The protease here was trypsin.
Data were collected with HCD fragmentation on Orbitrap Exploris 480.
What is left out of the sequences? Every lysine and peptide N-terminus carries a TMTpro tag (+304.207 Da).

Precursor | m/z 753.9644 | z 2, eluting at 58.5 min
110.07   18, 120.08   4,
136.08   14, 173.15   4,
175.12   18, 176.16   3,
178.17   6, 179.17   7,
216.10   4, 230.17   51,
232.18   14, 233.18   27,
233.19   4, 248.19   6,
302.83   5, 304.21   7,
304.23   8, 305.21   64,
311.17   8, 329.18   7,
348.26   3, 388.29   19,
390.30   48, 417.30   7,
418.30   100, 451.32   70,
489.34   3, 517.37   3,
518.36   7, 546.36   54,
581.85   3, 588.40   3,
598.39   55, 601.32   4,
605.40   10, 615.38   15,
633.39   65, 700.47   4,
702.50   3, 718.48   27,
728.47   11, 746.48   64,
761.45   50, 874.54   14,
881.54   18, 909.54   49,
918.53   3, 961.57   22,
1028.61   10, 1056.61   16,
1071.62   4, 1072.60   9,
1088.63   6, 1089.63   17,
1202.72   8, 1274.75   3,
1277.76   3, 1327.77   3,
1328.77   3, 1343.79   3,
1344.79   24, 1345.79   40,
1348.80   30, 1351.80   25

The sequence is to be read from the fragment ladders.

The precursor appears at m/z 753.9644 with charge 2+; its neutral mass is 1505.914 Da.

y series, C-terminal end first, starting from the mass of water plus a proton (19.018):
y1 451.32: +432.30 = K(+304.21)
y2 598.39: +147.07 = F
y3 761.45: +163.06 = Y
y4 874.54: +113.09 = L/I
y5 961.57: +87.03 = S
y6 1089.63: +128.06 = Q
MH+ - last y ion: 417.29 = L/I with the terminal +304.21

b ions read from the N-terminal end; the starting point is a proton (1.007):
b1 418.30: +417.29 = L/I with the terminal +304.21
b2 546.36: +128.06 = Q
b3 633.39: +87.03 = S
b4 746.48: +113.09 = L/I
b5 909.54: +163.06 = Y
b6 1056.61: +147.07 = F
Last b ion to whole peptide (MH+, less water): 432.30 = K(+304.21)

The match is the peptide LQSLYFK. Its calculated mass is 1505.910 Da. Note that the steps do not separate L from I.

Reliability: confident, 99%
Labelled peaks:
120.08 imm. F
136.08 imm. Y
216.10 internal QS
305.21 cleaved tag
311.17 internal QSL-H2O
329.18 internal QSL
390.30 a1
418.30 b1
451.32 y1
518.36 a2
546.36 b2
598.39 y2
605.40 a3
615.38 b3-H2O
633.39 b3
718.48 a4
728.47 b4-H2O
746.48 b4
761.45 y3
874.54 y4
881.54 a5
909.54 b5
961.57 y5
1028.61 a6
1056.61 b6
1071.62 y6-H2O
1072.60 y6-NH3
1089.63 y6